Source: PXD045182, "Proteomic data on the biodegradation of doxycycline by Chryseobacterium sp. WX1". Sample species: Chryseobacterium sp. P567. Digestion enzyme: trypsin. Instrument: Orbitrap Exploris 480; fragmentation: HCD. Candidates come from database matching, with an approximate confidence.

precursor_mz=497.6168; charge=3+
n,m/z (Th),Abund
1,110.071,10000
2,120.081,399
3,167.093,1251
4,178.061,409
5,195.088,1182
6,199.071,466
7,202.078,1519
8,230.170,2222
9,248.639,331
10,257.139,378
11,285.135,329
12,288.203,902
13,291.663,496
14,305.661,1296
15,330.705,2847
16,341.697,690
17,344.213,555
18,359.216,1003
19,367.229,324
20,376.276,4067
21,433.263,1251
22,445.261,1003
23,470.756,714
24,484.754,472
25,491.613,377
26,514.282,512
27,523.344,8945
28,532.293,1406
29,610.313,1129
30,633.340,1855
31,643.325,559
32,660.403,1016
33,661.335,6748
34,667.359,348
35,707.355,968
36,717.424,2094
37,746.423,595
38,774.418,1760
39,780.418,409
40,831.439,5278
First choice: [TMT6plex]-NTSEIGHFK[TMT6plex]
Conf.: 0.99
Calculated mass: 1489.8295 Da
Error: -0.6 ppm
Bond coverage: 8 of 8
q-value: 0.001
Peak labels: 110.071 [H immonium], 120.081 [F immonium], 167.093 [internal-GH-CO], 195.088 [internal-GH], 230.170 [tag ion], 257.139 [internal-HF-CO], 285.135 [internal-HF], 330.705 [y3^2], 344.213 [b1], 359.216 [y4^2], 376.276 [y1], 445.261 [b2], 484.754 [b7^2], 491.613 [precursor-H2O^3], 514.282 [b3-H2O], 523.344 [y2], 532.293 [b3], 633.340 [a4], 643.325 [b4-H2O], 660.403 [y3], 661.335 [b4], 717.424 [y4], 746.423 [a5], 774.418 [b5], 831.439 [b6]